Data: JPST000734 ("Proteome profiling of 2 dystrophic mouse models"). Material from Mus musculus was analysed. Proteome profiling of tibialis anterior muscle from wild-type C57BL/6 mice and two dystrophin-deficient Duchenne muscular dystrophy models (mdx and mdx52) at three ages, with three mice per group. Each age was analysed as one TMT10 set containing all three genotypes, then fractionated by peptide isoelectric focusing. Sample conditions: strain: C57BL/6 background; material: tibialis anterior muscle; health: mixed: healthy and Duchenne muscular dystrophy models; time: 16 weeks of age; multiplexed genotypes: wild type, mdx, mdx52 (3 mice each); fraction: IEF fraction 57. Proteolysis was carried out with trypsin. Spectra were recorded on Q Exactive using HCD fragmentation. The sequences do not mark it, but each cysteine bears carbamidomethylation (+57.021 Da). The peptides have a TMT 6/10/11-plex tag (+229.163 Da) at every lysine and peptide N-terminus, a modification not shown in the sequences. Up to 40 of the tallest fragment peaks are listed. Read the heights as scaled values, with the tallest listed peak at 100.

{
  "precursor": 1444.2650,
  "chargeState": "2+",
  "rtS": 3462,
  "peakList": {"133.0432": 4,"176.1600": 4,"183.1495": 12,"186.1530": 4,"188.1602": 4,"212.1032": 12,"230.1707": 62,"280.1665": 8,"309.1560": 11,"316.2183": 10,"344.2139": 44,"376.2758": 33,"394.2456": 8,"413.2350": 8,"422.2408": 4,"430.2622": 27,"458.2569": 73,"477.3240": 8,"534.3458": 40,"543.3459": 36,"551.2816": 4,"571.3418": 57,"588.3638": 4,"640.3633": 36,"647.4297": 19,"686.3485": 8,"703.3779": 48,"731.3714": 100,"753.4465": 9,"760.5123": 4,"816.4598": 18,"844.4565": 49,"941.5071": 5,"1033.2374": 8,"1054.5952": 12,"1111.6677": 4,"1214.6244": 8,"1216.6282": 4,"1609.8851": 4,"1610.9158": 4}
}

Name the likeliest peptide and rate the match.
NNLCLPICPPNIESM(ox)EILGTK (0.99)

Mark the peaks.
y1 (376.2758), y2 (477.3240), y3 (534.3458), y4 (647.4297), y5 (760.5123), b1 (344.2139), b2 (458.2569), b3 (571.3418), b4 (731.3714), b5 (844.4565), b6 (941.5071), b7 (1054.5952), b8 (1214.6244), a1 (316.2183), a2 (430.2622), a3 (543.3459), a4 (703.3779), a5 (816.4598), internal PN (212.1032), internal PPN (309.1560), internal PPNI (422.2408), internal PPNIE (551.2816), immonium C(cam) (133.0432), tag ion (230.1707)

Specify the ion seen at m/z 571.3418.
m/z 571.3418, ion b3, the first 3 residues (NNL), charge 1+.

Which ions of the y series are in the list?
y1, y2, y3, y4 and y5.

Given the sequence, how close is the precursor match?
Using the theoretical m/z of 1444.2602, one obtains an error of +3.3 ppm.

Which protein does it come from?
Lymphocyte antigen 6A-2/6E-1 (Ly6a, P05533), residues 71 to 91.